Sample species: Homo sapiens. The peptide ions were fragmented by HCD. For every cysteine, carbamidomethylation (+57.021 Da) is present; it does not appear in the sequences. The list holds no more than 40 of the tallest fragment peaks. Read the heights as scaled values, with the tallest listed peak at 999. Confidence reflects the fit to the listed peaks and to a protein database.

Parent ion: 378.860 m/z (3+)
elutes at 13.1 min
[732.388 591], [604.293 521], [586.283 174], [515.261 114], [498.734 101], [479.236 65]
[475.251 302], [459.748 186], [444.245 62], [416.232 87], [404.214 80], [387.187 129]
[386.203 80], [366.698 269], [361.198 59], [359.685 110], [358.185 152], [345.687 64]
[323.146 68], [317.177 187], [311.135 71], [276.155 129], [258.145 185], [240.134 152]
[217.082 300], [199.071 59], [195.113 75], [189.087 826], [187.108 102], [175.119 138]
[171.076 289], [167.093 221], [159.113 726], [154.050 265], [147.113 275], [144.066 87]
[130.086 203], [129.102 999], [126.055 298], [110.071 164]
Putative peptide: SESVKEAQEK
ID confidence: 99%
Molecular formula: C46H79N13O20 | Calculated mass: 1133.5564 Da | Explained intensity: 73% | Bonds covered: 8 of 9 | Protein match: Tropomyosin beta chain (TPM2, P07951) | Position in protein: 61-70 | Species: Homo sapiens | Neutral mass: 1133.558 Da
Annotated peaks:
- y1, 147.113
- y2, 276.155
- y3, 404.214
- y4, 475.251
- y5, 604.293
- y6, 732.388
- y6^2, 366.698
- y7^2, 416.232
- y8^2, 459.748
- b2, 217.082
- y1-H2O, 129.102
- y1-NH3, 130.086
- y2-H2O, 258.145
- y3-H2O, 386.203
- y3-NH3, 387.187
- y5-H2O, 586.283
- y6-NH3^2, 358.185
- y9-H2O^2, 515.261
- b2-H2O, 199.071
- a2, 189.087
- int(SV-CO), 159.113
- int(SV), 187.108
- int(ESVK), 444.245